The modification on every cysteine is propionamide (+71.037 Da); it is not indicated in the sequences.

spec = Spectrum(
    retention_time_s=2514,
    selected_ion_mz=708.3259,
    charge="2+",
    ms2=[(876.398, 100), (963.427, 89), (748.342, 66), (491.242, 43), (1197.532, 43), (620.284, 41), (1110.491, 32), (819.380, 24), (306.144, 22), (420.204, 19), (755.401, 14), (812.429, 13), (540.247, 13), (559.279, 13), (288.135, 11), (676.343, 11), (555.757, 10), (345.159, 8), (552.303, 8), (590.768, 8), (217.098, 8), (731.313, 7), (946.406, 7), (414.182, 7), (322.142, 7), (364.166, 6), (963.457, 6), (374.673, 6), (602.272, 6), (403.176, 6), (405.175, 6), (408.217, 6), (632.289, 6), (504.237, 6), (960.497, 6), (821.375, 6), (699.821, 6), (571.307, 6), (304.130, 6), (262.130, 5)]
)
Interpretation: AFSFSGAQEACAR (99%)
Elemental formula: C60H90N18O20S
Calculated mass: 1414.6299 Da
Error: +5.2 ppm
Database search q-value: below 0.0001
Source protein: Brevican core protein (BCAN, Q96GW7)
Protein positions: 169-181
Measured neutral mass: 1414.637 Da
Assigned peaks:
y8	876.398
y9	963.427
y6	748.342
y4	491.242
y11	1197.532
y5	620.284
y10	1110.491
y7	819.380
b3	306.144
y3	420.204
b5	540.247
b3-18	288.135
y10^2+	555.757
y6-17	731.313
y9-17	946.406
SFS internal	322.142
y6^2+	374.673
y5-18	602.272
y3-17	403.176
prec-17^2+	699.821
SFS-18 internal	304.130

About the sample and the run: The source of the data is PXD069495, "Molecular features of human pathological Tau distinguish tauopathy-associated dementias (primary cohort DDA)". This one is from Homo sapiens. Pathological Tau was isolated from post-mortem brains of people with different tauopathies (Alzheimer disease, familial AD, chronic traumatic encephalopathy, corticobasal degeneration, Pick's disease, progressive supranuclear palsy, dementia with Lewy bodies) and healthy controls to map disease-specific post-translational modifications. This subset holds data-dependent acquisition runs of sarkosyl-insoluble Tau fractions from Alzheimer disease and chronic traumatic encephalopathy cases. Recorded for this sample: material: cerebral cortex; clinical group: Alzheimer disease; extract: sarkosyl-insoluble fraction. Digestion was done with trypsin. Instrument of acquisition: timsTOF Pro.